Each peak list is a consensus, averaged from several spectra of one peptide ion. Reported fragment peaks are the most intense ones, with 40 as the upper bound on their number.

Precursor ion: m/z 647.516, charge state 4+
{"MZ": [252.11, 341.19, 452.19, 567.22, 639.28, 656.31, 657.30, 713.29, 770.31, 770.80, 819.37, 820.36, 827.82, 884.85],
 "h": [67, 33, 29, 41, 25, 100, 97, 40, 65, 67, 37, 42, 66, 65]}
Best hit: HNEAN[+0.9840]GEENRDGTN[+0.9840]NNYSNNHGK
Reliability: very weak, 35%
Runners-up: HNEAN[+0.9840]GEENRDGTNN[+0.9840]NYSNNHGK, very weak, 25%; HNEAN[+0.9840]GEEN[+0.9840]RDGTNNNYSNNHGK, very weak, 10%; HNEAN[+0.9840]GEENRDGTNNN[+0.9840]YSNNHGK, very weak, 10%; something unlisted, very weak, 20%
Species: Escherichia coli
Fragment ions (best match):
| m/z | ion |
|---|---|
| 656.31 | y6 |
| 770.80 | b14++ |
| 252.11 | b2 |
| 827.82 | b15++ |
| 884.85 | b16++ |
| 567.22 | b5 |
| 713.29 | b13++ |
| 819.37 | y7 |
| 341.19 | y3 |
| 452.19 | b4 |

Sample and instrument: Sample origin: Escherichia coli. These are HCD spectra.